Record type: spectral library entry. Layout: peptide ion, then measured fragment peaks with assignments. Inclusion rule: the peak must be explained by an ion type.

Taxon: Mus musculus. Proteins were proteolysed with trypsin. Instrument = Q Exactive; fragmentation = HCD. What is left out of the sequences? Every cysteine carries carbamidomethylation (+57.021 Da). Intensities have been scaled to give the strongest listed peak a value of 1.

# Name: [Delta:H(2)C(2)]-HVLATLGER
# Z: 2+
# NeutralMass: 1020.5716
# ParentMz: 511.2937
              mass  RelativeIntensity              label
========================================================
           858.504               0.18                 y8
           759.436               0.78                 y7
           741.427               0.03             y7-H2O
           646.352               0.19                 y6
           628.335               0.02             y6-H2O
           575.314               0.07                 y5
           548.319               0.02                 b5
           530.306               0.06             b5-H2O
           474.268               0.04                 y4
           447.272               0.03                 b4
           376.235               0.07                 b3
           348.238               0.02                 a3
           344.156               0.04             y3-NH3
           286.176               0.03            int LAT
           286.151               0.02             y2-H2O
           268.166               0.02        int LAT-H2O
           263.150               0.43                 b2
           235.155               0.32                 a2
           215.139               0.09             int TL
           213.160               0.03             int VL
           197.129               0.03         int TL-H2O
           187.144               0.14          int TL-CO
           185.165               0.02          int VL-CO
           185.129               0.05             int LA
           175.119               0.41                 y1
           171.112               0.02             int LG
           164.082               1.00                 b1
           158.092               0.09             y1-NH3
           157.133               0.04          int LA-CO
           136.087               0.59                 a1
           112.087               0.06     R-NH3 immonium
           110.071               0.26         H immonium
           102.055               0.07         E immonium
            86.097               0.53       L/I immonium
            84.045               0.13     E-H2O immonium
            74.061               0.09         T immonium
            72.081               0.25         V immonium
Estimated confidence: fairly confident

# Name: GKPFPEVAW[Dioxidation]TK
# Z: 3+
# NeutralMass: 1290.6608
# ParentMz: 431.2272
              mass  RelativeIntensity              label
========================================================
           765.376               0.05                 y6
           747.366               0.08             y6-H2O
           656.336               0.08                 b6
           636.333               0.18                 y5
           537.265               0.30                 y4
           471.224               0.05           int PFPE
           466.227               0.08                 y3
           449.202               0.11             y3-NH3
           413.216               0.22             b4-NH3
           412.219               0.05             y10^3+
           248.159               0.14                 y2
           230.149               0.06             y2-H2O
           186.123               0.08                 b2
           169.096               0.08             b2-NH3
           147.112               0.56                 y1
           130.086               0.39             y1-NH3
           129.102               0.92             y1-H2O
           120.080               1.00         F immonium
           102.055               0.31         E immonium
Estimated confidence: fairly confident